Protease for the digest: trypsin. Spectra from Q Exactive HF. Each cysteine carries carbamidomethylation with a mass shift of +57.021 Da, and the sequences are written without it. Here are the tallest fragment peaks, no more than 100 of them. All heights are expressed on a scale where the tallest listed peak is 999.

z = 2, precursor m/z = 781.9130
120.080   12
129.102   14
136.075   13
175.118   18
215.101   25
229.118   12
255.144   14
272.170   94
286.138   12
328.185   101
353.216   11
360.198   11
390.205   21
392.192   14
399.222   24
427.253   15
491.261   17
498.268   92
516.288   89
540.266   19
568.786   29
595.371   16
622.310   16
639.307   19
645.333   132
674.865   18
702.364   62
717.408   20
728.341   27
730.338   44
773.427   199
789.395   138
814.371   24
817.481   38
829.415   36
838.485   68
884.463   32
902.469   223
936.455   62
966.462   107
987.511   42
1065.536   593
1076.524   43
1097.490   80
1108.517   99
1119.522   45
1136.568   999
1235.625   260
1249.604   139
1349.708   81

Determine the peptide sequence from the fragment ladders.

The precursor ion (m/z 781.9130, charge 2+) has a neutral mass of 1561.811 Da.

y ladder as read from the C-terminus, with water plus a proton (19.018) as the base:
y1 175.118: +156.100 = R
y2 272.170: +97.052 = P
y4 498.268: +226.098 = tentatively E + P, order unknown
y5 645.333: +147.065 = F
y6 773.427: +128.094 = K
y7 902.469: +129.042 = E
y8 1065.536: +163.067 = Y
y9 1136.568: +71.032 = A
y10 1235.625: +99.057 = V
From the final y ion to the whole peptide (MH+): 327.19 = an unread stretch

From the N-terminus, the b series, with one proton (1.007) as its origin:
b2 215.101: +214.094 = tentatively D + V, order unknown
b3 328.185: +113.084 = L/I
b4 427.253: +99.068 = V

Partial sequence: [gap 214.094]LVAYEKF[gap 226.098]PR. Read L as L or I.

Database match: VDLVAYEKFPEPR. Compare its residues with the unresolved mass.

214.094: VD, 214.095 by calculation
226.098: PE, 226.095 by calculation
Whole peptide: calculated 1561.814 Da, measured 1561.811.

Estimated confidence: very high, 99%
Peak annotations: y1 (175.118); y2 (272.170); y4 (498.268); y5 (645.333); y6 (773.427); y7 (902.469); y8 (1065.536); y9 (1136.568); y9^2 (568.786); y10 (1235.625); y11^2 (674.865); b2 (215.101); b3 (328.185); b4 (427.253); y2-17 (255.144); y7-18 (884.463); int DL (229.118); int DLVA (399.222); F immonium (120.080); Y immonium (136.075)